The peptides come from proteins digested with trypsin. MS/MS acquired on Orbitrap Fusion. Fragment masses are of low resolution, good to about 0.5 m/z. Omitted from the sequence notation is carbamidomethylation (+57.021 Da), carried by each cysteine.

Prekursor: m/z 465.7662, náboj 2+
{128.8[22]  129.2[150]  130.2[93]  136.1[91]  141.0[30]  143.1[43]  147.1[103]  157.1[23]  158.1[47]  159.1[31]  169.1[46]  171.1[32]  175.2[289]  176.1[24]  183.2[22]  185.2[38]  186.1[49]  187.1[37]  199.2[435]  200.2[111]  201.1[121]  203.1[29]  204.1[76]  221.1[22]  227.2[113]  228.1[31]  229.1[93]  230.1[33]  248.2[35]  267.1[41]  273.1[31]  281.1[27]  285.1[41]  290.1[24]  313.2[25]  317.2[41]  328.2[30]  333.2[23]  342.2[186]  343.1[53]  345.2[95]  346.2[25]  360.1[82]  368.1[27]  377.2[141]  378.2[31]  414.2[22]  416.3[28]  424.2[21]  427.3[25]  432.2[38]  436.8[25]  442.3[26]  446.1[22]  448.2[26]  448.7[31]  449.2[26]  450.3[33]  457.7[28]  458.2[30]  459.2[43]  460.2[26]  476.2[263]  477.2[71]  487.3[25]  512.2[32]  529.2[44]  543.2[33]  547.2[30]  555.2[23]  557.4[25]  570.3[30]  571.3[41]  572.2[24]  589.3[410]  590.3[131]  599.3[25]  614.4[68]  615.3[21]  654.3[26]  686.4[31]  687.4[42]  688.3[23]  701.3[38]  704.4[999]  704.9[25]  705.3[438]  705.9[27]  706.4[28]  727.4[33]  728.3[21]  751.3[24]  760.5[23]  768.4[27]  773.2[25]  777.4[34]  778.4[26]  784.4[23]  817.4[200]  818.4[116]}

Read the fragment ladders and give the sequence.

With a charge of 2+, the precursor at m/z 465.7662 amounts to 929.518 Da as a neutral molecule.

The y-ion series, read from the C-terminus, with a start of 19.018 (water plus a proton):
y1 175.2: +156.2 = R
y2 290.1: +114.9 = D
y3 377.2: +87.1 = S
y4 476.2: +99.0 = V
y5 589.3: +113.1 = L/I
y6 704.4: +115.1 = D
y7 817.4: +113.0 = L/I
MH+ minus the last y ion: 113.1 = L/I

b series, read from the N-terminus, starting from a proton (1.007):
b2 227.2: +226.2 = perhaps E + P, or L/I + L/I (order unknown)
b3 342.2: +115.0 = D

The assignment is LLDIVSDR, and calculation gives its mass as 929.518 Da. These steps cannot tell L from I.

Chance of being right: 99%
Marked peaks: 157.1 y1-H2O, 158.1 y1-NH3, 175.2 y1, 199.2 a2, 227.2 b2, 273.1 y2-NH3, 290.1 y2, 342.2 b3, 360.1 y3-NH3, 377.2 y3, 378.2 y3 13C, 459.2 y4-NH3, 476.2 y4, 477.2 y4 13C, 571.3 y5-H2O, 589.3 y5, 590.3 y5 13C, 686.4 y6-H2O, 687.4 y6-NH3, 688.3 y6-NH3 13C, 704.4 y6, 817.4 y7, 818.4 y7 13C